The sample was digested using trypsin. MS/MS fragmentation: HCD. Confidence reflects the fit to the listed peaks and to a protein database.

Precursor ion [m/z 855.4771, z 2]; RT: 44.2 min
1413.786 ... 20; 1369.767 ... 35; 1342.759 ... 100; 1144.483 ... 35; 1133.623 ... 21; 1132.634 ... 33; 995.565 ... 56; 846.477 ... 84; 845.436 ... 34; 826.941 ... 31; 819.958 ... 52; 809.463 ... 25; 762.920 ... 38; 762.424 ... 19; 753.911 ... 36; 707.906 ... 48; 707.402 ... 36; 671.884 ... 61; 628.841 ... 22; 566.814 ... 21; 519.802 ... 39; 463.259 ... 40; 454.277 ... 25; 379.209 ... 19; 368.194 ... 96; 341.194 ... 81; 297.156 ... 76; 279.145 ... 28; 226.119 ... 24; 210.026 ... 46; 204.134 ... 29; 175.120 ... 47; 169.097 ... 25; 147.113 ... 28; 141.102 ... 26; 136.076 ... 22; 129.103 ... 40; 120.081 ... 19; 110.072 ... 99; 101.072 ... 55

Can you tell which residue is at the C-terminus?
Lysine, symbol K.

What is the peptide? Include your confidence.
1. APQAPLHSVVQQLHGK, secure, 99%

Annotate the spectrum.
[(1342.76, "y12"), (110.07, "imm H"), (368.19, "b4"), (846.48, "p-H2O++"), (341.19, "y3"), (297.16, "b3"), (671.88, "y12++"), (995.57, "y9"), (101.07, "imm Q"), (819.96, "y15++"), (707.91, "y13++ iso1"), (129.10, "y1-H2O"), (762.92, "y14-NH3++"), (753.91, "b14++"), (707.40, "y13++"), (1369.77, "b13"), (204.13, "y2"), (147.11, "y1"), (279.15, "b3-H2O"), (141.10, "a2"), (454.28, "y4"), (809.46, "y7"), (169.10, "b2"), (226.12, "internal PQ"), (628.84, "b12++"), (566.81, "y10++"), (1413.79, "y13"), (762.42, "y14-H2O++"), (379.21, "internal QLH")]

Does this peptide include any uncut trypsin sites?
None present.

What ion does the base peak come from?
mz=1342.759; ion=y12; description=the last 12 residues (PLHSVVQQLHGK), charge 1+